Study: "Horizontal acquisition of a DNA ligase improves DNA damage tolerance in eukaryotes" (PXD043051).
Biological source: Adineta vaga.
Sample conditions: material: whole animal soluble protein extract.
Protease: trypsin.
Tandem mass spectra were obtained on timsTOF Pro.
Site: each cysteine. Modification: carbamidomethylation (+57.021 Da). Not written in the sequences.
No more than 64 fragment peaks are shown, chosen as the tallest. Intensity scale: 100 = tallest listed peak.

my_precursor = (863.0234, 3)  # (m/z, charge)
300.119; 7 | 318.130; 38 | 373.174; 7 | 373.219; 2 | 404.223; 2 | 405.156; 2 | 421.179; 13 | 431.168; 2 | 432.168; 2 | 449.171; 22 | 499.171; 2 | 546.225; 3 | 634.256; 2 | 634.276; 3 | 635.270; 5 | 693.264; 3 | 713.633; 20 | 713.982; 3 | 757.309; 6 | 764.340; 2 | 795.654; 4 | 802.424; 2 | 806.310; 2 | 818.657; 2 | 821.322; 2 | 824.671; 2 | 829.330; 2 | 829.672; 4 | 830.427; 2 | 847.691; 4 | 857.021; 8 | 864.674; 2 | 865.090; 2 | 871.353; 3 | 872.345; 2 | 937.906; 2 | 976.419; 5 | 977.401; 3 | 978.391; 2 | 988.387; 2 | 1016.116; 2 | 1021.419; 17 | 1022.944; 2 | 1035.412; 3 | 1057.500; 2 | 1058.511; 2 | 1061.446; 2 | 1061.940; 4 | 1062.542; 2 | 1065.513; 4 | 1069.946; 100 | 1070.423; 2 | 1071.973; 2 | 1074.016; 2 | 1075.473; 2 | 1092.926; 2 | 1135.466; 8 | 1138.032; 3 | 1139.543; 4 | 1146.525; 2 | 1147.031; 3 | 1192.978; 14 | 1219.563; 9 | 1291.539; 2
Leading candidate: TTDMPGDNDNAHNEVQDVDDEQK [0.90]
Precursor error: +2.8 ppm; Matched intensity: 63%; Bonds covered: 7 of 22; Precursor neutral mass: 2586.048 Da; Cleavage: one end was not made by the enzyme; Stretches of unproven order: G6-E14, Q16-V18, D19-K23
Peak annotations:
b3-H2O: 300.119
b3: 318.130
b4-H2O: 431.168
b4: 449.171
b5: 546.225
y5: 634.276
y20(3+): 757.309
y21(3+): 795.654
b15(2+): 806.310
parent-H2O(3+): 857.021
y8: 976.419
b18(2+): 977.401
y18(2+): 1021.419
y19-NH3(2+): 1061.446
y19-NH3(2+) M+1: 1061.940
y19(2+): 1069.946
y9: 1075.473
y20(2+): 1135.466
y21(2+): 1192.978